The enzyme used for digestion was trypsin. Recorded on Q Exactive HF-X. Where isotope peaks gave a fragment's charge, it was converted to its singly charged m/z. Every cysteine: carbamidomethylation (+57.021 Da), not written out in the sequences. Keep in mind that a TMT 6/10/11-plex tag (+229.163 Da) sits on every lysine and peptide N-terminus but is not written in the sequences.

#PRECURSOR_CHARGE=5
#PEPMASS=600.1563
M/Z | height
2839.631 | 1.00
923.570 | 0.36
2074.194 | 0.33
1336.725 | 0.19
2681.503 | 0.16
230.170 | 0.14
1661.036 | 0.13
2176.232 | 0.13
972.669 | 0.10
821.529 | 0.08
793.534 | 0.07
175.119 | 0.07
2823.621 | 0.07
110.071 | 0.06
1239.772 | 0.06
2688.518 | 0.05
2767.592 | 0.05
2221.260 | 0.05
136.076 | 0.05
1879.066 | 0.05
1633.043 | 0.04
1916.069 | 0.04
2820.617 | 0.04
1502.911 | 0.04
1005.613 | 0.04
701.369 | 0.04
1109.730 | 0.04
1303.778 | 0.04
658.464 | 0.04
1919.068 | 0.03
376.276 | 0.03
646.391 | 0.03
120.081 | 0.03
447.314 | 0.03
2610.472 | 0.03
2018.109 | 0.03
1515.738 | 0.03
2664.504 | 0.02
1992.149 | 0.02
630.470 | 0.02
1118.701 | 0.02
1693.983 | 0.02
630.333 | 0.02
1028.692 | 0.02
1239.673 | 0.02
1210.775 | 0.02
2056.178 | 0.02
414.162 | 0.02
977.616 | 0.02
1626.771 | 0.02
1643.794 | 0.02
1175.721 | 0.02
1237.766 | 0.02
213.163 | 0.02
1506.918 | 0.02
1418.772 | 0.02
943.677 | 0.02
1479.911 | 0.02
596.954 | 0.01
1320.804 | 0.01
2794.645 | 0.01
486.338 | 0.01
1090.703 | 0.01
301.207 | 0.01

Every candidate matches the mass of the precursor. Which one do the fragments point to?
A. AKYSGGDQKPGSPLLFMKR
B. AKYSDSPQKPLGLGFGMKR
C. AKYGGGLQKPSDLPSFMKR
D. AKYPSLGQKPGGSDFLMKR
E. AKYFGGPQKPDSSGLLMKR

D, AKYPSLGQKPGGSDFLMKR. b and y ions that find a matching peak: 7 for A, 5 for B, 5 for C, 18 for D and 6 for E.

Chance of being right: 0.99
Identified fragments:
| m/z | ion |
|---|---|
| 923.570 | y5 |
| 2074.194 | b14 |
| 1336.725 | y10 |
| 230.170 | cleaved tag |
| 1661.036 | b9 |
| 2176.232 | y16 |
| 821.529 | b3 |
| 793.534 | a3 |
| 175.119 | y1 |
| 2221.260 | b15 |
| 136.076 | imm(Y) |
| 1879.066 | y13 |
| 1633.043 | a9 |
| 1005.613 | b5 |
| 1303.778 | b8 |
| 658.464 | b2 |
| 646.391 | y3-NH3 |
| 120.081 | imm(F) |
| 1992.149 | y14 |
| 630.470 | a2 |
| 1118.701 | b6 |
| 1693.983 | y11 |
| 1239.673 | y9 |
| 2056.178 | b14-H2O |
| 414.162 | PGGSD internal |
| 977.616 | a5 |
| 1175.721 | b7 |
| 1090.703 | a6 |
| 301.207 | b1 |